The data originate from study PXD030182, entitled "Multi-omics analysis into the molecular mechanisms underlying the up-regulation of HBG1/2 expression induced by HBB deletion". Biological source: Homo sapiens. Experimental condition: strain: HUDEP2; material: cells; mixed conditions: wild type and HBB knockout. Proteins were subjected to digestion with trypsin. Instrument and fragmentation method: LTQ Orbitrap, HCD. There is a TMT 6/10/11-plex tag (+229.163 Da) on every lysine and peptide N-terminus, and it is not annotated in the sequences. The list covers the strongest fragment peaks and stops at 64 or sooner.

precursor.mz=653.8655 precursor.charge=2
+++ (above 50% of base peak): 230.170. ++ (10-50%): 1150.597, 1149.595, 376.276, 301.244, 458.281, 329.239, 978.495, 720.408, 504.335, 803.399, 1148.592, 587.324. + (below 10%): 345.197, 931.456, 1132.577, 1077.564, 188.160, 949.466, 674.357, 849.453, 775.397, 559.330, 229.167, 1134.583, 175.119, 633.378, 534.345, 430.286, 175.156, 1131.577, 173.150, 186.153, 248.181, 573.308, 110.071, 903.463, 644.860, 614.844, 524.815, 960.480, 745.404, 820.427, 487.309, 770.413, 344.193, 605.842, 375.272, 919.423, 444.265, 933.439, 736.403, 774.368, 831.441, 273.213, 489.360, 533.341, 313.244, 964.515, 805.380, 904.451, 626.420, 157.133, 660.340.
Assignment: VEESEQK
Certainty: 0.99
PTMs: only the fixed ones; Monoisotopic mass: 1305.7182 Da; Cleavages seen: 6 of 6; Organism: Homo sapiens; Neutral mass: 1305.716 Da
Ion assignments: 230.170 is intact tag, 301.244 is a1+, 329.239 is b1+, 376.276 is y1+, 430.286 is a2+, 458.281 is b2+, 487.309 is y2-NH3+, 504.335 is y2+, 559.330 is a3+, 587.324 is b3+, 633.378 is y3+, 644.860 is p-H2O++, 674.357 is b4+, 720.408 is y4+, 803.399 is b5+, 831.441 is y5-H2O+, 849.453 is y5+, 903.463 is a6+, 931.456 is b6+, 960.480 is y6-H2O+, 978.495 is y6+
Likely co-fragmented peptide: DVESDSAK (2+), giving 444.265 is b2+, 534.345 is y3+, 573.308 is b3+, 660.340 is b4+, 736.403 is y5+, 933.439 is b7+, 964.515 is y7+